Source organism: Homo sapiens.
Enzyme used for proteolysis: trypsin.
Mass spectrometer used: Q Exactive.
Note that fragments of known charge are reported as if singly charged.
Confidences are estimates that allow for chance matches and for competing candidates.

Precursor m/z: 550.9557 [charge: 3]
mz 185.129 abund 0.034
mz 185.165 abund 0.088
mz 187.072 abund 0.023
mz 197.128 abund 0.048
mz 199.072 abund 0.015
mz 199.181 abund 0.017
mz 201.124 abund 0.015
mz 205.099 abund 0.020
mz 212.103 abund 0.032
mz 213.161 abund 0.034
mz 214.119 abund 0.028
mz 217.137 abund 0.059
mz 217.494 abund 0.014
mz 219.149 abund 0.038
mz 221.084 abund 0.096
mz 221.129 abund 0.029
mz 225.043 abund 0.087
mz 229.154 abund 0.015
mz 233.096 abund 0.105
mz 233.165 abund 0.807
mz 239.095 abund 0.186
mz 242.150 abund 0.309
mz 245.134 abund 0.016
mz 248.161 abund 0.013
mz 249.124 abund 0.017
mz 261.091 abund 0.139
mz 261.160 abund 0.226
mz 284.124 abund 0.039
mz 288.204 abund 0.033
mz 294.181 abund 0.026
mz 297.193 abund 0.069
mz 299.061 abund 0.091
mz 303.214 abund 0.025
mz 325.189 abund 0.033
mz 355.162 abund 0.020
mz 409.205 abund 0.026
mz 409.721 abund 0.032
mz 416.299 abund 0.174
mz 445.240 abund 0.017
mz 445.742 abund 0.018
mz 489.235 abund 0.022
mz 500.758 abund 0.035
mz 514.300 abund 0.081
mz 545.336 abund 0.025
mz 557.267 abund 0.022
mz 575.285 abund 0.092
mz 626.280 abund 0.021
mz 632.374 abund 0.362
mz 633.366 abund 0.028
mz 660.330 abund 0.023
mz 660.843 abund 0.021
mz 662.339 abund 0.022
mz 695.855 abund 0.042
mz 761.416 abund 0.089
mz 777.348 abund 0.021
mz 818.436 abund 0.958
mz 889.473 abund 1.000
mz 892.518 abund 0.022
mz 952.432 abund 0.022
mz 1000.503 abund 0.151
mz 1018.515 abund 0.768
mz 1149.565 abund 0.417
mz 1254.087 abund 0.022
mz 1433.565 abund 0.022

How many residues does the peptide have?
Number of residues: 15.

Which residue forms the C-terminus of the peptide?
Arginine (R)

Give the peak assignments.
303.214: y2 +KR; 416.299: y3 +L; 545.336: y4 +E; 632.374: y5 +S; 761.416: y6 +E; 818.436: y7 +G; 409.721: y7²⁺; 889.473: y8 +A; 445.240: y8²⁺; 1018.515: y9 +E; 1149.565: y10 +M; 575.285: y10²⁺; 660.330: y12²⁺ +GL; 695.855: y13²⁺ +A; 261.160: b2 +FL; 1000.503: y9-H2O; 500.758: y9-H2O²⁺; 233.165: a2; 185.129: int LA; 187.072: int GE; 217.137: int LM-CO; 233.096: int ME-CO; 242.150: int LAG; 245.134: int LM; 261.091: int ME; 445.742: y8²⁺+i

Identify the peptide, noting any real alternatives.
FLAGLMEAGESELKR, probability 0.99

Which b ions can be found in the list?
b2.

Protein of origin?
T-cell surface glycoprotein CD1e, membrane-associated (CD1E, P15812), residues 193 to 207.

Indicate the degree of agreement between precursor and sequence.
Calc. m/z 550.9555, error +0.3 ppm.